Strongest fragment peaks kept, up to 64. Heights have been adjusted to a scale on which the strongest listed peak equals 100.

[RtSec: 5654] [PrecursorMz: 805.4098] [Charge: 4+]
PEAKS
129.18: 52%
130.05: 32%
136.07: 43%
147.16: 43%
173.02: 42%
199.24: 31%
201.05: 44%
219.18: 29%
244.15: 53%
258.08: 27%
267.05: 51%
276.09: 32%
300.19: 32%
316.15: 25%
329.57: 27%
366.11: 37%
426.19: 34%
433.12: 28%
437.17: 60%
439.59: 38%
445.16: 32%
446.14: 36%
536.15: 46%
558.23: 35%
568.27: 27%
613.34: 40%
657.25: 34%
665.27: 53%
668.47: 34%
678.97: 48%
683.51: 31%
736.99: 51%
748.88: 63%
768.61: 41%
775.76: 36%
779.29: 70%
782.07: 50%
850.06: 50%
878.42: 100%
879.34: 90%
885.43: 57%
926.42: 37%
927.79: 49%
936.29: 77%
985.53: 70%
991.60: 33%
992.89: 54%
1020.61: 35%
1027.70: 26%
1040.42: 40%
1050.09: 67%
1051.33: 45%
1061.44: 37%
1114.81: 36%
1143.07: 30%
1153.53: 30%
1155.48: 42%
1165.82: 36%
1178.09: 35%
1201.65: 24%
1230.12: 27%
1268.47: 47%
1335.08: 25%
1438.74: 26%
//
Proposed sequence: (+42.01)-SHVAVENVLSLDQQFAGLDLNSADAHGAGIK (high, 99%)
PTMs: acetylation on the N-terminus
Precursor mass error: +3.0 ppm
Matched intensity: 31%
Order not shown by the fragments: S1-H2, S10-Q14, F15-A16, G17-L18, S22-H26, G27-I30
Peaks accounted for: {"147.16": "y1", "445.16": "y5", "926.42": "y10", "1040.42": "y11", "1153.53": "y12", "1268.47": "y13", "1438.74": "y15", "1114.81": "y22^2", "267.05": "b2", "366.11": "b3", "437.17": "b4", "219.18": "b4^2", "536.15": "b5", "665.27": "b6", "779.29": "b7", "878.42": "b8", "991.60": "b9", "782.07": "b14^2", "568.27": "y12-H2O^2"}

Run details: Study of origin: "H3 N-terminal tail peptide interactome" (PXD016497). The sample was obtained from Xenopus laevis. Conditions of this sample: material: egg extract; extract: biotinylated H3.3 N-terminal tail peptide pull-down, streptavidin beads. Proteolysis was carried out with trypsin. Precursors were fragmented using HCD; instrument: Orbitrap Fusion. Expect fragment mass errors of up to 0.5 m/z.